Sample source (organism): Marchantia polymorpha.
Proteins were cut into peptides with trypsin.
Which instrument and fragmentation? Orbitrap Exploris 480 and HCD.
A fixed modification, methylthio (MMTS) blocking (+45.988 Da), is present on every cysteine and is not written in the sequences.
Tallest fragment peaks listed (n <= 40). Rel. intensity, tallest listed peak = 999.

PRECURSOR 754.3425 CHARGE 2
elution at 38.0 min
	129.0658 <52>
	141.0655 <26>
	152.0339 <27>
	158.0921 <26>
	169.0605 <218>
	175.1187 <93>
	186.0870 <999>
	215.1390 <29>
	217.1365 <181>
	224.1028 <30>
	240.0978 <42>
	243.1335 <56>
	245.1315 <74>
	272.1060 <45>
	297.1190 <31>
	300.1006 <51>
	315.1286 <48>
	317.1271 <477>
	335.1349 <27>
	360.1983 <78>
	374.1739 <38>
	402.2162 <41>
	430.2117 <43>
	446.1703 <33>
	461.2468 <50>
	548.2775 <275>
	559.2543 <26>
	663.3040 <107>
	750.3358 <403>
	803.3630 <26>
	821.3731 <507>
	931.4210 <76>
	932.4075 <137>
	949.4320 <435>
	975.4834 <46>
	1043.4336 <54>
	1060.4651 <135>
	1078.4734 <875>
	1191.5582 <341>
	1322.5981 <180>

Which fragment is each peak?
186.0870 b2+ | 1078.4734 y10+ | 821.3731 y8+ | 317.1271 b3+ | 949.4320 y9+ | 750.3358 y7+ | 1191.5582 y11+ | 548.2775 y5+ | 169.0605 b2-NH3+ | 217.1365 int. MI-CO | 1322.5981 y12+ | 932.4075 y9-NH3+ | 1060.4651 y10-H2O+ | 663.3040 y6+ | 175.1187 y1+ | 360.1983 y3+ | 931.4210 y9-H2O+ | 245.1315 int. MI | 243.1335 int. IE | 300.1006 b3-NH3+ | 461.2468 y4+ | 430.2117 b4+ | 402.2162 a4+ | 374.1739 int. MIE | 215.1390 int. IE-CO | 158.0921 a2+ | 803.3630 y8-H2O+ | 559.2543 b5+

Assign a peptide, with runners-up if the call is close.
GQMIEQASDSTGQR [99%]